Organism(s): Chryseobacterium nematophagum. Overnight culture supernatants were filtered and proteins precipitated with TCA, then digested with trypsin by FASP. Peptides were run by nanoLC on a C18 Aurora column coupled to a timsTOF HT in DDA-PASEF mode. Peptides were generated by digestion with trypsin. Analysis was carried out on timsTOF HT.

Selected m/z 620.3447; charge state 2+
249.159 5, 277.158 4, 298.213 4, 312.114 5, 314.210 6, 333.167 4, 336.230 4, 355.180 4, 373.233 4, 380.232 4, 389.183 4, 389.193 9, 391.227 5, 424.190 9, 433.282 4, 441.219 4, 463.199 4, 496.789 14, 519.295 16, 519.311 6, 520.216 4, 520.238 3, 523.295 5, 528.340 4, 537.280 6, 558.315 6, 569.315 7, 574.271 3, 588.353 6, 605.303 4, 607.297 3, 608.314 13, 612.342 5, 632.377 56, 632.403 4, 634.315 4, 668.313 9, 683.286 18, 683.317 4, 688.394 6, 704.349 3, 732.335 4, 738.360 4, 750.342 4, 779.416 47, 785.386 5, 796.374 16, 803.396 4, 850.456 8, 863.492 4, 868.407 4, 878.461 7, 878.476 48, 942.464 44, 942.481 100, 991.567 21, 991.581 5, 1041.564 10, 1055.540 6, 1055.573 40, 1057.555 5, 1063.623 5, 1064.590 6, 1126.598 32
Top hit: IAIYM[+15.9949]IQMIK
Confidence: very strong
Other possibilities: -
Intensity explained: 54% | Bond coverage: 6 of 9 | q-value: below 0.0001 | Measured neutral mass: 1238.675 Da
Interpreted peaks: y4 at 519.295; y5 at 632.377; y6 at 779.416; y7 at 942.481; y8 at 1055.573; y9 at 1126.598; b3 at 298.213; b5 at 608.314; y7-CH4SO at 878.476; y8-CH4SO at 991.567; M[+15.9949]IQ internal at 389.183; IYM[+15.9949] internal at 424.190